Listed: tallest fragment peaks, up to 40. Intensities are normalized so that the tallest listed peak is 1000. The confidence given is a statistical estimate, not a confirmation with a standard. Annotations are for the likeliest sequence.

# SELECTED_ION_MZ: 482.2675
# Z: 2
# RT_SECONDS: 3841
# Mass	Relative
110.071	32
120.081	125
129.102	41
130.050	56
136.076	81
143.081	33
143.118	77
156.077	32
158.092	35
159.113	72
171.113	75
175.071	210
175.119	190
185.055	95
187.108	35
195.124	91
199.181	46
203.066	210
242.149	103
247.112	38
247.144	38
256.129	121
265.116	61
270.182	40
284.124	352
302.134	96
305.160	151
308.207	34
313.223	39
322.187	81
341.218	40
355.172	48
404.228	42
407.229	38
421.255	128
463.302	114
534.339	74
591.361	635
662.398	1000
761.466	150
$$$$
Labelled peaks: y_1+ +R at 175.119, y_2+ +F at 322.187, y_3+ +V at 421.255, y_4+ +L at 534.339, y_5+ +G at 591.361, y_6+ +A at 662.398, y_7+ +V at 761.466, b_2+ +DS at 203.066, b_3+ +V at 302.134, y_1-NH3+ at 158.092, y_2-NH3+ at 305.160, y_3-NH3+ at 404.228, b_2-H2O+ at 185.055, b_3-H2O+ at 284.124, a_2+ at 175.071, internal-VA-CO at 143.118, internal-SV-CO at 159.113, internal-VA at 171.113, internal-SV at 187.108, internal-AGL at 242.149, internal-VF at 247.144, internal-GLV at 270.182, internal-VAGL at 341.218, imm F at 120.081
Possible sequences:
1. DSVAGLVFR (99%)
Molecular formula: C43H70N12O13
Calculated mass: 962.5185 Da
Precursor mass error: +2.0 ppm
Share of listed intensity explained: 82%
Bond coverage: 7 of 8
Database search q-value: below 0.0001
Protein match: LD17611p (U3-55K, Q8MSW9)
Location: 257-265
Measured neutral mass: 962.520 Da
Order not shown by the fragments: D1-S2

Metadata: Organism of origin: Drosophila melanogaster. The peptides come from proteins digested with trypsin. MS/MS on Q Exactive, fragmentation by HCD.